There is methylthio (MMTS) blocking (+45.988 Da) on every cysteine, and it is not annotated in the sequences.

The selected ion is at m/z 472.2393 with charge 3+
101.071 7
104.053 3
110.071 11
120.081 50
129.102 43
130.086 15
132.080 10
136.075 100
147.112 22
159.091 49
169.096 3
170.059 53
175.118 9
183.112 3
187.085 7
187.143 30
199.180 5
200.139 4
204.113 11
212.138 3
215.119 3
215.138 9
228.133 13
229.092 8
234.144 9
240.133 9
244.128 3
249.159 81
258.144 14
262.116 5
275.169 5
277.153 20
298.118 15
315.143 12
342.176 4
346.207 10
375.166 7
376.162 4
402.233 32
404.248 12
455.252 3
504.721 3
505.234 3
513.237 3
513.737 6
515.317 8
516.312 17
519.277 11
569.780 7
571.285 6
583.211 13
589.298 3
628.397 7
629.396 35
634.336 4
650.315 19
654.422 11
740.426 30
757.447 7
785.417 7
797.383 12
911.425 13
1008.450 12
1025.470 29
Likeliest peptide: IYINNFMDKEK
Conf.: 99%
PTMs: none; Monoisotopic mass: 1413.6962 Da; Precursor mass error: -0.1 ppm; Share of listed intensity explained: 53%; Bond coverage: 8 of 10; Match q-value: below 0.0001; Organism: Saccharomyces cerevisiae; Neutral mass: 1413.696 Da
Peaks accounted for: 104.053 -> imm M; 120.081 -> imm F; 129.102 -> y(1)-H2O+; 130.086 -> y(1)-NH3+; 136.075 -> imm Y; 147.112 -> y(1)+; 200.139 -> int(IN-CO); 228.133 -> int(IN); 229.092 -> int(NN); 244.128 -> int(DK); 249.159 -> a(2)+; 258.144 -> y(2)-H2O+; 262.116 -> int(NF); 277.153 -> b(2)+; 342.176 -> int(INN); 375.166 -> int(MDK); 376.162 -> int(NNF); 404.248 -> y(3)+; 504.721 -> y(8)-NH3++; 513.237 -> y(8)++; 519.277 -> y(4)+; 569.780 -> y(9)++; 650.315 -> y(5)+; 797.383 -> y(6)+; 911.425 -> y(7)+; 1008.450 -> y(8)-NH3+; 1025.470 -> y(8)+

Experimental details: Derived from Saccharomyces cerevisiae. Sample details: material: whole cell lysate, affinity pulldown eluate; medium: YPD; time: mid-exponential phase. Proteins were subjected to digestion with trypsin. The peptides were measured on Q Exactive.